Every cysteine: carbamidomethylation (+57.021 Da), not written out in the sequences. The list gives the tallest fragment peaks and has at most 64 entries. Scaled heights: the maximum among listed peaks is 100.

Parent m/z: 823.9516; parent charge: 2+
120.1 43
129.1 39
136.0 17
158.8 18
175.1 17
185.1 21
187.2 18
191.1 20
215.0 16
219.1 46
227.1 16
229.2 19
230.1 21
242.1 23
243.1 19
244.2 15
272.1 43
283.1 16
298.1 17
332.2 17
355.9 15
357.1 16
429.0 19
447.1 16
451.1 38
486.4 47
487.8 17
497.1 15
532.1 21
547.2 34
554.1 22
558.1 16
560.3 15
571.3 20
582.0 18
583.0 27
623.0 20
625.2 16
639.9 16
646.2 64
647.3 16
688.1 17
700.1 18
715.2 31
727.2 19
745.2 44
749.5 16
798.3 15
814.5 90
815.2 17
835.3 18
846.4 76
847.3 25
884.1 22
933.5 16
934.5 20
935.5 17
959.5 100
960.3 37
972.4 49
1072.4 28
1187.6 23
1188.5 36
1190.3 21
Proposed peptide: SMIQDLLTVVFQPR
Estimated confidence: very strong
Formula: C74H123N19O21S; Monoisotopic mass: 1645.8862 Da; Share of listed intensity explained: 44%; Bonds covered: 9 of 13; Observed mass: 1645.889 Da
What each peak is:
120.1 43 F immonium
129.1 39 unknown
136.0 17 unknown
158.8 18 unknown
175.1 17 y1
185.1 21 unknown
187.2 18 unknown
191.1 20 a2
215.0 16 unknown
219.1 46 b2
227.1 16 unknown
229.2 19 unknown
230.1 21 unknown
242.1 23 unknown
243.1 19 unknown
244.2 15 unknown
272.1 43 y2
283.1 16 unknown
298.1 17 unknown
332.2 17 unknown
355.9 15 unknown
357.1 16 unknown
429.0 19 unknown
447.1 16 unknown
451.1 38 unknown
486.4 47 unknown
487.8 17 unknown
497.1 15 unknown
532.1 21 unknown
547.2 34 y4
554.1 22 unknown
558.1 16 b5-NH3
560.3 15 unknown
571.3 20 unknown
582.0 18 unknown
583.0 27 unknown
623.0 20 unknown
625.2 16 unknown
639.9 16 unknown
646.2 64 y5
647.3 16 y5 isotope
688.1 17 unknown
700.1 18 unknown
715.2 31 y12 2+
727.2 19 unknown
745.2 44 y6
749.5 16 unknown
798.3 15 unknown
814.5 90 parent-H2O 2+
815.2 17 unknown
835.3 18 unknown
846.4 76 y7
847.3 25 y7 isotope
884.1 22 unknown
933.5 16 unknown
934.5 20 unknown
935.5 17 unknown
959.5 100 y8
960.3 37 y8 isotope
972.4 49 unknown
1072.4 28 y9 or a10
1187.6 23 y10
1188.5 36 unknown
1190.3 21 unknown

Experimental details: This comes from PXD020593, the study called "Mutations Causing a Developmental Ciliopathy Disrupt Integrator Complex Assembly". Species listed for the study: Drosophila melanogaster and Homo sapiens. The sample: strain: S2. The proteins were cleaved with trypsin. Data acquired on Orbitrap Fusion. Fragments were measured at unit resolution, so match them within 0.5 m/z.